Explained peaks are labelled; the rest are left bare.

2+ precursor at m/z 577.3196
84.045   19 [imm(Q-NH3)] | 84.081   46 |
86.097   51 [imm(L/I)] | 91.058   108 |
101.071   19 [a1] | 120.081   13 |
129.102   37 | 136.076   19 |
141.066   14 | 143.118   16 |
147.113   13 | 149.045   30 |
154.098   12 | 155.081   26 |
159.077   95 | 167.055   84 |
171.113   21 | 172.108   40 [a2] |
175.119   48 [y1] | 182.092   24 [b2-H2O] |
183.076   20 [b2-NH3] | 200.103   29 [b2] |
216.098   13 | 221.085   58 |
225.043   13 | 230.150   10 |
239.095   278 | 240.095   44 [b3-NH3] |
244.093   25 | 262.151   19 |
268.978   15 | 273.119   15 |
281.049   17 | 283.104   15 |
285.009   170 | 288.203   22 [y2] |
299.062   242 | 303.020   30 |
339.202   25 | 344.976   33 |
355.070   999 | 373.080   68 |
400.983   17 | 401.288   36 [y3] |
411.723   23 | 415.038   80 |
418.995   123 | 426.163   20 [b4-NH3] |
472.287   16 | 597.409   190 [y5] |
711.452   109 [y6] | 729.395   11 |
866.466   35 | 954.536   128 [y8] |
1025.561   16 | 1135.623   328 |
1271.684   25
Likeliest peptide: QAGE[Carbamidomethyl]NPVLIR [0.75]

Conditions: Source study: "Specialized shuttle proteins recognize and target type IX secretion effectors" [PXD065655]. Material from Flavobacterium johnsoniae was analysed. Sample details: strain: CJ1827 (streptomycin-resistant derivative of ATCC 17061); material: cell lysate; medium: Casitone Yeast Extract (CYE); extract: anti-GFP co-immunoprecipitation after DSSO cross-linking. Digestion enzyme: trypsin. Tandem mass spectra were obtained on Q Exactive Plus. Multiply charged fragments may be listed at their singly charged m/z, since the data were charge-deconvoluted.